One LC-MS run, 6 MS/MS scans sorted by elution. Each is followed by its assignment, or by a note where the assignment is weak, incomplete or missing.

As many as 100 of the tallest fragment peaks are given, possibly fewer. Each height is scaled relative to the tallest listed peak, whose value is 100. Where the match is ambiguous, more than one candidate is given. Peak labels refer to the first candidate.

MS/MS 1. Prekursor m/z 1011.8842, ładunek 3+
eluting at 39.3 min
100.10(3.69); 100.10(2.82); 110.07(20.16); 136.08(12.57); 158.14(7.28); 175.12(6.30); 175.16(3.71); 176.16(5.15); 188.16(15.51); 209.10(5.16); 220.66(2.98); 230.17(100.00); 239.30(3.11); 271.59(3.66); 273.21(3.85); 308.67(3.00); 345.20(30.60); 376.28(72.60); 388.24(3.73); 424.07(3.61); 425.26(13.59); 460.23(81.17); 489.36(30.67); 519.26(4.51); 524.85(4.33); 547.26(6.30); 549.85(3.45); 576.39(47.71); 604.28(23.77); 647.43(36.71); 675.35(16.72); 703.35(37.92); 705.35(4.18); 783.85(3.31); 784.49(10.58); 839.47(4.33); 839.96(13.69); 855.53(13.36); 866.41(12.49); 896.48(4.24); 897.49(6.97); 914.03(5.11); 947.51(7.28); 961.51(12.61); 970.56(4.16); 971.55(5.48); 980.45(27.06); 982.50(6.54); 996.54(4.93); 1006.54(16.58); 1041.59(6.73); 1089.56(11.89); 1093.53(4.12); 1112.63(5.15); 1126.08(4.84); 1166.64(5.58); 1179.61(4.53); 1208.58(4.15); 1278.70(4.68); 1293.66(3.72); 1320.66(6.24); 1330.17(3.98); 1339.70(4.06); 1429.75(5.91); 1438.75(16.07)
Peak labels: y1 = 376.28; y2 = 489.36; y3 = 576.39; y4 = 647.43; y5 = 784.49; y6 = 855.53; y8 = 1041.59; y9 = 1112.63; y14²⁺ = 970.56; b1 = 345.20; b2 = 460.23; b3 = 547.26; b4 = 604.28; b5 = 703.35; b6 = 866.41; b7 = 980.45; b8 = 1093.53; b10 = 1320.66; b11²⁺ = 839.47; b12²⁺ = 896.48; b16²⁺ = 1089.56; y20-NH3²⁺ = 1278.70; a3 = 519.26; a5 = 675.35; internal AH = 209.10; imm. H = 110.07; imm. Y = 136.08; whole tag = 230.17; b11²⁺ 13C = 839.96
Sequence: (tmt)-DDSGVYNINLK(tmt)NEAGEAHASIK(tmt) picked at isotope +1 - 99%

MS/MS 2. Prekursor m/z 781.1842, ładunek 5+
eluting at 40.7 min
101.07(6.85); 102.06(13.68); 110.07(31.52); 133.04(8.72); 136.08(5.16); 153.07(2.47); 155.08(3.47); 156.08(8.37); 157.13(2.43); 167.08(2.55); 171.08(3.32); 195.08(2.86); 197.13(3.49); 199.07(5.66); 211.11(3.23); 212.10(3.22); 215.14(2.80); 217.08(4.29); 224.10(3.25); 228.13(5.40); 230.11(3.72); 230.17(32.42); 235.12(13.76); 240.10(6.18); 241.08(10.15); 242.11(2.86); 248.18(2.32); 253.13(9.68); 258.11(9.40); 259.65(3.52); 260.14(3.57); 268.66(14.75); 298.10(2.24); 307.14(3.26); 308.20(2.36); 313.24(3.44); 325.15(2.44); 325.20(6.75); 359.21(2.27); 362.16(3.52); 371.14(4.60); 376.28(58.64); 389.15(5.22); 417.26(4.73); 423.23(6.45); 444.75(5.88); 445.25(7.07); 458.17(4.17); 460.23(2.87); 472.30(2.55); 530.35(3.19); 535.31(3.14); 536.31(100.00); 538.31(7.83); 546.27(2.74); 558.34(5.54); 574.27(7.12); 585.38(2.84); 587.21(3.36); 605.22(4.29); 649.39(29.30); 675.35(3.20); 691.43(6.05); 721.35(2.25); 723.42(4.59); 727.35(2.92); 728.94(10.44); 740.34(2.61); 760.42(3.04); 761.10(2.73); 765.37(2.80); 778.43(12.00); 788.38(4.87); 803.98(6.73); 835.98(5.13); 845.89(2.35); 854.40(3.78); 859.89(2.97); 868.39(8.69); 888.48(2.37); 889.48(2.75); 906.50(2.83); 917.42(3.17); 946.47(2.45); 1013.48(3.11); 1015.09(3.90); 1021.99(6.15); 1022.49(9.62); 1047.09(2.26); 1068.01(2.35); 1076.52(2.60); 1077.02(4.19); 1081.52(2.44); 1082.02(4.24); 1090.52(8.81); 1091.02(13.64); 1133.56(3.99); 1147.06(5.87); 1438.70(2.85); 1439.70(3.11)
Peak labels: y1 = 376.28; y2 = 536.31; y2²⁺ = 268.66; y3 = 649.39; y3²⁺ = 325.20; y4 = 778.43; y5 = 906.50; b2 = 217.08; b6 = 946.47; b10 = 1438.70; b11²⁺ = 788.38; b12²⁺ = 868.39; b15²⁺ = 1021.99; b16²⁺ = 1090.52; b16³⁺ = 727.35; b17²⁺ = 1147.06; y2-NH3²⁺ = 260.14; y4-H2O = 760.42; y5-H2O = 888.48; y5-H2O²⁺ = 444.75; b2-H2O = 199.07; b7-H2O²⁺ = 546.27; b12-NH3²⁺ = 859.89; b15-NH3²⁺ = 1013.48; b16-H2O²⁺ = 1081.52; a1 = 102.06; internal P(ox)G = 171.08; internal VQ = 228.13; internal QE-CO = 230.11; internal QE-H2O = 240.10; internal QE = 258.11; internal HC(cam) = 298.10; internal PPL = 308.20; internal P(ox)GSM = 389.15; internal PPLH = 445.25; internal PPLHI = 558.34; internal P(ox)GSMSE = 605.22; imm. Q = 101.07; imm. H = 110.07; imm. C(cam) = 133.04; imm. Y = 136.08; whole tag = 230.17; b15²⁺ 13C = 1022.49; b16-H2O²⁺ 13C = 1082.02; b16²⁺ 13C = 1091.02; b10 13C = 1439.70
Sequence: ESEK(tmt)ENYLSEHC(cam)PPLHIP(ox)GSMSEVQELC(cam)K(tmt) - 75%; ESEK(tmt)ENYLSEHC(cam)PPLHIPGSM(ox)SEVQELC(cam)K(tmt) - 25%
Too few site-determining ions to place the modification firmly.

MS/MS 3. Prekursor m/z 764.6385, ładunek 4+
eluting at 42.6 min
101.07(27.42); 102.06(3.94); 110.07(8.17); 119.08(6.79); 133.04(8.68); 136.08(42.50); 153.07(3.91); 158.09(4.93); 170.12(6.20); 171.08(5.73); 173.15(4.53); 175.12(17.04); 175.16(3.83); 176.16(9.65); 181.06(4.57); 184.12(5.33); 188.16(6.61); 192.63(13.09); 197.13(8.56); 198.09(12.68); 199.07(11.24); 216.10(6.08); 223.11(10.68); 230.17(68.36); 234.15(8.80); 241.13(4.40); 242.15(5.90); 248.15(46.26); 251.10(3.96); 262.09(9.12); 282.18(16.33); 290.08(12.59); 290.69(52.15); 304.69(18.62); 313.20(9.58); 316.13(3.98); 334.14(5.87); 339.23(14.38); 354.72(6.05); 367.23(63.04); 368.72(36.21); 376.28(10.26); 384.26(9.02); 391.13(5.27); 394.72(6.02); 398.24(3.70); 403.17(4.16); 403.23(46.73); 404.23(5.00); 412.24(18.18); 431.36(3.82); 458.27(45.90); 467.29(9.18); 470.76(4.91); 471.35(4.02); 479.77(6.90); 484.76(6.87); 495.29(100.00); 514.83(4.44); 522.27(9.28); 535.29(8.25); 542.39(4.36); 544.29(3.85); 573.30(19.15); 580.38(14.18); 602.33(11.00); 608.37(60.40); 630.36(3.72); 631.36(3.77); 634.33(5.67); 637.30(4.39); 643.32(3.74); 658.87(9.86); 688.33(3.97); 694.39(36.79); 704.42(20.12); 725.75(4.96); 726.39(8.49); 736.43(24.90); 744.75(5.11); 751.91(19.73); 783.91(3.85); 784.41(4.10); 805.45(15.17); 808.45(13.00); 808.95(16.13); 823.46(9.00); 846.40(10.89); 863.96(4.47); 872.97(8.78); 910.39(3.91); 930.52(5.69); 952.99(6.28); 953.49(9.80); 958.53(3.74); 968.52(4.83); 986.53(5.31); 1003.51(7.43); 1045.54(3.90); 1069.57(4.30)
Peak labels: y1 = 175.12; y4 = 522.27; y5 = 637.30; y8 = 910.39; y9²⁺ = 634.33; y11²⁺ = 726.39; y12²⁺ = 783.91; b1 = 367.23; b1²⁺ = 184.12; b2 = 495.29; b2²⁺ = 248.15; b3 = 608.37; b3²⁺ = 304.69; b4 = 736.43; b4²⁺ = 368.72; b5 = 823.46; b5²⁺ = 412.24; b6 = 986.53; b7²⁺ = 544.29; y1-NH3 = 158.09; y2-NH3²⁺ = 153.07; y4-CH4SO = 458.27; y5-CH4SO = 573.30; y6-CH4SO = 688.33; y8-CH4SO = 846.40; y9-CH4SO²⁺ = 602.33; y11-CH4SO²⁺ = 694.39; y12-CH4SO²⁺ = 751.91; b5-H2O = 805.45; b5-H2O²⁺ = 403.23; b6-H2O = 968.52; b6-H2O²⁺ = 484.76; b7-H2O = 1069.57; b7-H2O²⁺ = 535.29; a1 = 339.23; a2 = 467.29; a3 = 580.38; a6 = 958.53; internal QS-H2O = 198.09; internal QS = 216.10; internal SY-CO = 223.11; internal QI = 242.15; internal SY = 251.10; internal TC(cam) = 262.09; internal C(cam)E = 290.08; internal TC(cam)E = 391.13; internal C(cam)EI = 403.17; internal LK(tmt) = 471.35; internal ALK(tmt) = 542.39; internal K(tmt)GTN(deam) = 631.36; imm. Q = 101.07; imm. E = 102.06; imm. H = 110.07; imm. C(cam) = 133.04; imm. Y = 136.08; whole tag = 230.17; y12²⁺ 13C = 784.41
Sequence: (tmt)-HQIQSYTC(cam)EIDALK(tmt)GTN(deam)DSLM(ox)R - 95%

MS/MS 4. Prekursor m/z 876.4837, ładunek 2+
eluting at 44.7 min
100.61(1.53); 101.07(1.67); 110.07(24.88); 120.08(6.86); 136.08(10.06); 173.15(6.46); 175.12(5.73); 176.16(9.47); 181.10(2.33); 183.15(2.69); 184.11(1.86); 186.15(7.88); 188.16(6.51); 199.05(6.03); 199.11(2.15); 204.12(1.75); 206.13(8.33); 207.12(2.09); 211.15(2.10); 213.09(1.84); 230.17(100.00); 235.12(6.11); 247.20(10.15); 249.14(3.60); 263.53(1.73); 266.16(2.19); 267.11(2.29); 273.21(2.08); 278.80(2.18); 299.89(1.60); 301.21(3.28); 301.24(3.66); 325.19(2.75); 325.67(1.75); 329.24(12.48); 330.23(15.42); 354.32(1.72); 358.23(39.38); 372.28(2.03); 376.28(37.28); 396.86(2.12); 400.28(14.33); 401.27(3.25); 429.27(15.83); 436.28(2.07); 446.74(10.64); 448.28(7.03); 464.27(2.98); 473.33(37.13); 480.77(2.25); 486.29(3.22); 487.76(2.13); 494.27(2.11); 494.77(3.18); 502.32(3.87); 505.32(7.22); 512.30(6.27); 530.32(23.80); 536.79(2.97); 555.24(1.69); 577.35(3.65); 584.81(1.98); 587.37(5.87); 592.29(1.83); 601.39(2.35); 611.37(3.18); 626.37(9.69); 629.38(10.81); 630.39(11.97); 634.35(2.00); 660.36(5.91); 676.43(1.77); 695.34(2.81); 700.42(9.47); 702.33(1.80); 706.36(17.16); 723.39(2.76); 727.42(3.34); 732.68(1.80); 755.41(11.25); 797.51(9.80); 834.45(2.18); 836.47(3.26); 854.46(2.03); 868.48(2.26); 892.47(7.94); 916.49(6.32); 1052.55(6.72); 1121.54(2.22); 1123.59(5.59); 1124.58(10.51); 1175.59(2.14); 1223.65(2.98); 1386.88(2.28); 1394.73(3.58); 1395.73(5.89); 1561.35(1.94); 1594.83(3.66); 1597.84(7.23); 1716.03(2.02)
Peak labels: y1 = 376.28; y2 = 505.32; y3 = 723.39; y4 = 836.47; y6 = 1052.55; y7 = 1123.59; y10 = 1394.73; b1 = 358.23; b2 = 429.27; b3 = 530.32; b4 = 629.38; b5 = 700.42; b7 = 916.49; y3-NH3 = 706.36; b3-H2O = 512.30; b4-H2O = 611.37; a1 = 330.23; a2 = 401.27; a3 = 502.32; a4 = 601.39; imm. Q = 101.07; whole tag = 230.17; y10 13C = 1395.73
Sequence: (tmt)-QATVASELW(diox)EK(tmt) - 90%

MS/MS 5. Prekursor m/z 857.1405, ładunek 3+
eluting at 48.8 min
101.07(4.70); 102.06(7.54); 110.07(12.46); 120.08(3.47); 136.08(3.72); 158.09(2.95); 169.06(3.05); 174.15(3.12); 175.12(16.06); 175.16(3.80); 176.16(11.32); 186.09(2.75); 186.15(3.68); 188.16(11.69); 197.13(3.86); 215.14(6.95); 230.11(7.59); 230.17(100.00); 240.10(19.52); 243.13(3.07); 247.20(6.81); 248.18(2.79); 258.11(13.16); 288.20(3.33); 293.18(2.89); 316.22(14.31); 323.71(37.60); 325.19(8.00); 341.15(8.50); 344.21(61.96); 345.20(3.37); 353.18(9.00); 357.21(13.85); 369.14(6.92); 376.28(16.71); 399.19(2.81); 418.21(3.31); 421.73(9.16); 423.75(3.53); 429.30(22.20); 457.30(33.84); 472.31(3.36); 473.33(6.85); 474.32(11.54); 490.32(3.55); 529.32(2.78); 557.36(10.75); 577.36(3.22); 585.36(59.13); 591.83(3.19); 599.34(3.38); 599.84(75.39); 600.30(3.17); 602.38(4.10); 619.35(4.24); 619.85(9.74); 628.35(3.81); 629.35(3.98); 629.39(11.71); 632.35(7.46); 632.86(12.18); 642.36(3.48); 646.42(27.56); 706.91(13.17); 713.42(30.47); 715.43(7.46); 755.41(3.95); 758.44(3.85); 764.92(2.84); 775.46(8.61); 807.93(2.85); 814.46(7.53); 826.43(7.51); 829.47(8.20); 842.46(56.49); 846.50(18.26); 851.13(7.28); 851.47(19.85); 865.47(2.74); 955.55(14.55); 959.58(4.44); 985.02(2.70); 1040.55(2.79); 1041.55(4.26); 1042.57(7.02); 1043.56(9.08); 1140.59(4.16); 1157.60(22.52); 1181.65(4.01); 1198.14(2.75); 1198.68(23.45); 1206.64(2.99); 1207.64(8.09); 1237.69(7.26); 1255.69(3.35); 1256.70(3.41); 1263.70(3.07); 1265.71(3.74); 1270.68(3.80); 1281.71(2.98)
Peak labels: y1 = 175.12; y4 = 646.42; y4²⁺ = 323.71; y5 = 775.46; y6 = 846.50; y6²⁺ = 423.75; y7 = 959.58; y9 = 1198.68; y9²⁺ = 599.84; y11²⁺ = 706.91; y13²⁺ = 807.93; b1 = 344.21; b2 = 457.30; b3 = 585.36; b4 = 713.42; b5 = 842.46; b6 = 955.55; b7 = 1042.57; b8 = 1157.60; b9 = 1270.68; b18²⁺ = 1198.14; y1-NH3 = 158.09; y4-NH3 = 629.39; y5-NH3 = 758.44; y6-NH3 = 829.47; y9-NH3 = 1181.65; y10-H2O = 1281.71; y12-H2O²⁺ = 755.41; a1 = 316.22; a2 = 429.30; a3 = 557.36; a5 = 814.46; prec-H2O³⁺ = 851.13; prec-NH3³⁺ = 851.47; internal LT-H2O = 197.13; internal LT = 215.14; internal QE-CO = 230.11; internal E(-h2o)Q = 240.10; internal EI = 243.13; internal QE = 258.11; internal TE(-h2o)Q = 341.15; internal E(-h2o)QI = 353.18; internal GGK(tmt) = 472.31; imm. Q = 101.07; imm. E = 102.06; whole tag = 230.17; b7 13C = 1043.56
Sequence: (tmt)-NLQQEISDLTE(-h2o)QIAEGGK(tmt)R - 85%

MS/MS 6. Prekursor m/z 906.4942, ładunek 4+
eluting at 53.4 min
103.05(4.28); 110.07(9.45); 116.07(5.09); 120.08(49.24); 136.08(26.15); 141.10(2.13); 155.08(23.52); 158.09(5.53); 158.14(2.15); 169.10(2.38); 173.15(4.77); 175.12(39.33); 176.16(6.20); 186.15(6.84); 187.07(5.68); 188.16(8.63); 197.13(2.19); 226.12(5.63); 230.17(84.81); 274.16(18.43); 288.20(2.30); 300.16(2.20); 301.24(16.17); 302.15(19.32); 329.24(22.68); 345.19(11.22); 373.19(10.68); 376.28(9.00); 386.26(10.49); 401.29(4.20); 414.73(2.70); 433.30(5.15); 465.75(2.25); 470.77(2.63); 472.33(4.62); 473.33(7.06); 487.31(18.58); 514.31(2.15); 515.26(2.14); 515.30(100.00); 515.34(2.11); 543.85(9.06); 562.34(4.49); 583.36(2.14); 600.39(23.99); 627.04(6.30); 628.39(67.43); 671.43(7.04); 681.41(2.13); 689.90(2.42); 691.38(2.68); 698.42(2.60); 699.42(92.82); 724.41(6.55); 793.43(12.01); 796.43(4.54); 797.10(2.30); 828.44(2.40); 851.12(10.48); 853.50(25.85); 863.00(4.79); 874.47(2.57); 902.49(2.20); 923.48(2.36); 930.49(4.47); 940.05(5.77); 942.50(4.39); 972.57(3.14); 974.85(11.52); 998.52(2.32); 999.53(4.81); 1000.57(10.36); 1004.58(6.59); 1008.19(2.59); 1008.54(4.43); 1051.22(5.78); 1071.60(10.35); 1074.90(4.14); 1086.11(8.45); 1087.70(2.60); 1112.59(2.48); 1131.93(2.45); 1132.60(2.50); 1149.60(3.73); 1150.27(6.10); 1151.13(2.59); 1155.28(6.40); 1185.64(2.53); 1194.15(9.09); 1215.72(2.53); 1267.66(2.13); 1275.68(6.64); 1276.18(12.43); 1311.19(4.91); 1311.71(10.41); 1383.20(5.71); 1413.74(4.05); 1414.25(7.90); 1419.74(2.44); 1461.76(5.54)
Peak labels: none made
Sequence: unassigned

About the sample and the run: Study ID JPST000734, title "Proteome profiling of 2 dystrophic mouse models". Sample species: Mus musculus. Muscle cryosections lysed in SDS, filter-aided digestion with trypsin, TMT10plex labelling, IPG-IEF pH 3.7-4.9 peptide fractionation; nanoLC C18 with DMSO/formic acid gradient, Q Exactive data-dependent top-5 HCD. Sample conditions: strain: C57BL/6 background; material: tibialis anterior muscle; health: mixed: healthy and Duchenne muscular dystrophy models; time: 80 weeks of age; multiplexed genotypes: wild type, mdx, mdx52 (3 mice each); fraction: IEF fraction 62. Cleaved with trypsin. Fragmentation was carried out by HCD, with Q Exactive as the instrument.